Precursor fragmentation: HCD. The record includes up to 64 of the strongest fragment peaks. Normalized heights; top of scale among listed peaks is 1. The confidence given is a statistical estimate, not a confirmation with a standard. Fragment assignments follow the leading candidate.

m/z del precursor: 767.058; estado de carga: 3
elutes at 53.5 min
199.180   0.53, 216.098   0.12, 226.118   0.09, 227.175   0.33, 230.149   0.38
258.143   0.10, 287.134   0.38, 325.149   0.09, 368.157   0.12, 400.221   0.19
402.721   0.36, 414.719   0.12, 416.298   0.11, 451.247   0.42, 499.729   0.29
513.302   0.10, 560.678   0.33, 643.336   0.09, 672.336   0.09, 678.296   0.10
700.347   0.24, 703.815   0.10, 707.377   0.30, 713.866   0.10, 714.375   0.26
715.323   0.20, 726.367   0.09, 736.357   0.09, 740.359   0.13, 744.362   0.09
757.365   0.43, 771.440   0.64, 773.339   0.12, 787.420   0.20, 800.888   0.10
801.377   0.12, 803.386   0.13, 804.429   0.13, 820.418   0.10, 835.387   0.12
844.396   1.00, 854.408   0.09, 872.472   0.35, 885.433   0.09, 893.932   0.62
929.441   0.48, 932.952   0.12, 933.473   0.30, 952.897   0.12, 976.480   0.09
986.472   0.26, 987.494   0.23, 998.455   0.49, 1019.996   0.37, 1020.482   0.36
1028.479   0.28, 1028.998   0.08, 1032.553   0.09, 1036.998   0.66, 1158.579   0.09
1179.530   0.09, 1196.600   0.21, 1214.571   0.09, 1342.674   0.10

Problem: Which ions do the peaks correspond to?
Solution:
416.30 y3 +LRK
771.44 y6 +PEE
872.47 y7 +T
987.49 y8 +D
1158.58 y10 +GN
1342.67 y12 +PS
700.35 y13^2 +G
757.37 y14^2 +N
800.89 y15^2 +S
844.40 y16^2 +S
893.93 y17^2 +V
929.44 y18^2 +A
986.47 y19^2 +N
1037.00 y20^2 +T
227.18 b2 +LL
513.30 b5 +TNA
835.39 y16-18^2
885.43 y17-17^2
1028.48 y20-17^2
199.18 a2
216.10 int TN
258.14 int AVS
287.13 int TNA
400.22 int LTNA

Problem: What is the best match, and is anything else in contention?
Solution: LLTNAVSSNGPSGNDTPEELRK, probability 0.99